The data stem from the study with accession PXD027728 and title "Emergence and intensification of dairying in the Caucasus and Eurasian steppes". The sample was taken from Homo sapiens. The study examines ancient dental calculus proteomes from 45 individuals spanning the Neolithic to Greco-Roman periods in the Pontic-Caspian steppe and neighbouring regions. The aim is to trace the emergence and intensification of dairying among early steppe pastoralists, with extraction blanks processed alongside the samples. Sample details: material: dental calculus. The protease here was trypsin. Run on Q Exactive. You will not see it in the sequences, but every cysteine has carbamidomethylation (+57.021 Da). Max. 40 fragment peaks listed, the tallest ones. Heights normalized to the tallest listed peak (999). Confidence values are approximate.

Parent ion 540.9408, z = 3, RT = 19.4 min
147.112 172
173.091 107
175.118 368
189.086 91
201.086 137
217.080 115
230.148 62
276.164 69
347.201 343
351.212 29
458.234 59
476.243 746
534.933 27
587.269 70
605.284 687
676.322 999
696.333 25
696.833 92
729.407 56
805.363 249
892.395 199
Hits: {"TKKQ[Deamidated]ELSEAEQ[Deamidated]ATR": "probable"}
Modifications: deamidation on Q4 and deamidation on Q11
Elemental formula: C66H113N19O28
Matched intensity: 94%
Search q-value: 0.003
Protein: Complement C3 (C3, P01024)
Protein positions: 426-439
Organism: Homo sapiens
Order not fixed by the main ion series: T1-K2, K3-L6
Explained peaks: 173.09 int. AT, 175.12 y1, 189.09 int. SE-CO, 201.09 int. EA, 217.08 int. SE, 230.15 b2, 276.16 y2, 347.20 y3, 458.23 y4-H2O, 476.24 y4, 534.93 p-H2O^3+, 587.27 y5-H2O, 605.28 y5, 676.32 y6, 696.33 y12^2+, 729.41 b6, 805.36 y7, 892.40 y8